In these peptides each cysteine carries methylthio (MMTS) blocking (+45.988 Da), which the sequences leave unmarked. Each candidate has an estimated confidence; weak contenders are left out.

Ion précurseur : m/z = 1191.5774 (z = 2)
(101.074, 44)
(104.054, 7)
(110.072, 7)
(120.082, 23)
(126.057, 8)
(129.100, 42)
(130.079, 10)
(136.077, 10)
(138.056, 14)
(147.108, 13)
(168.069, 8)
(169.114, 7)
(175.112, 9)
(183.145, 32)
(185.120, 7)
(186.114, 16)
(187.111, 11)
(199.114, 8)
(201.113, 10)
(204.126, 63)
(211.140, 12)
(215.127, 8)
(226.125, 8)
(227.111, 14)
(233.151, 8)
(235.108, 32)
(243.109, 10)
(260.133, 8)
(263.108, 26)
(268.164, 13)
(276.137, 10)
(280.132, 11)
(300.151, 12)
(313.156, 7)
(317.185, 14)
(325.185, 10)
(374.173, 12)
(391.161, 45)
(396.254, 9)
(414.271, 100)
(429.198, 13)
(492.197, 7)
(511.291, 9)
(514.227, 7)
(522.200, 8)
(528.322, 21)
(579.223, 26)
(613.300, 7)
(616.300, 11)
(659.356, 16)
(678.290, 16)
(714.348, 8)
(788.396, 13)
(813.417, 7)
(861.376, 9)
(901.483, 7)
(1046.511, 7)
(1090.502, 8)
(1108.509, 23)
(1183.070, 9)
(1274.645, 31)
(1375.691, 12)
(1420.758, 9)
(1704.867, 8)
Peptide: DFQMGVSNKTPEFLEMNPIGK [high]
Elemental formula: C105H164N26O33S2
Monoisotopic mass: 2381.1396 Da
Error: +0.3 ppm
Bonds covered: 10 of 20
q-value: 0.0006
Residues whose order the peaks leave open: D1-Q3, S7-K9, P11-F13, M16-N17, P18-K21
Fragment assignments: 104.05 imm. M, 120.08 imm. F, 235.11 a2+, 268.16 internal PIG, 276.14 internal FQ, 325.19 internal NPI, 374.17 internal PEF, 391.16 b3+, 414.27 y4+, 511.29 y5-NH3+, 522.20 b4+, 579.22 b5+, 616.30 internal PEFLE, 659.36 y6+, 678.29 b6+, 788.40 y7+, 901.48 y8+, 1090.50 b10-H2O+, 1108.51 b10+, 1183.07 parent-NH3++, 1274.65 y11+, 1375.69 y12+, 1704.87 y15+

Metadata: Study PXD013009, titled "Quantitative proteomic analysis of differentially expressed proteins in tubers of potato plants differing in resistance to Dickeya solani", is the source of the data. Sample species: Solanum tuberosum. Experimental condition: material: tuber tissue. The protein sample was treated with trypsin for digestion. Instrument: Q Exactive.